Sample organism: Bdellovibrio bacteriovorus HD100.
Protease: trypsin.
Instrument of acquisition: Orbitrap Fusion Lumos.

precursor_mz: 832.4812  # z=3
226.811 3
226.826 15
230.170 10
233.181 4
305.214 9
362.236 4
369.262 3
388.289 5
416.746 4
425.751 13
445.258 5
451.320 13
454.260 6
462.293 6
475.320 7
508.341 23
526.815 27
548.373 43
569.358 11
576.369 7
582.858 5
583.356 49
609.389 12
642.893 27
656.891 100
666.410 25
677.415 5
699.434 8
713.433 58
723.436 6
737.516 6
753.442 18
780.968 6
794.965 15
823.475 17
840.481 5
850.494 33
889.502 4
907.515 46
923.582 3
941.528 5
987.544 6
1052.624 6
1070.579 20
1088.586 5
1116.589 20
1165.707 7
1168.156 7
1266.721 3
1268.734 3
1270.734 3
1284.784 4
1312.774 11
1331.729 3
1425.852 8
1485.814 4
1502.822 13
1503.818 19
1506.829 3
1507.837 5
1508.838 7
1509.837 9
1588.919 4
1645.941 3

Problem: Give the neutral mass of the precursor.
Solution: The neutral mass is 2494.422 Da, from (m/z − 1.00728) × 3.

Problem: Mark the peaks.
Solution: tag ion 305.214; b1^2 369.262; y6-H2O^2 416.746; y6^2 425.751; y7-H2O^2 445.258; y1 451.320; y7^2 454.260; b3^2 462.293; y2 508.341; b4^2 526.815; b5^2 583.356; y3 609.389; b6^2 656.891; y4 666.410; b7^2 713.433; b1 737.516; y5 753.442; b8^2 794.965; b9^2 823.475; y6 850.494; y7-H2O 889.502; y7 907.515; b3 923.582; b4 1052.624; y8 1070.579; b5 1165.707; a6 1284.784; b6 1312.774; b7 1425.852; b8 1588.919; b9 1645.941

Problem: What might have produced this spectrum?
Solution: (+304.21)-K(+304.21)GEELFLYGPSGTGK(+304.21) (prob. 0.99)
Probable second peptide in the scan: (+304.21)-GLTFTYEPK(+304.21), 2+, precursor 832.48. Ions: b2 475.320; y2 548.373; b3 576.369; y3 677.415; b4 723.436; y4 840.481; y5 941.528; b6 987.544; b7 1116.589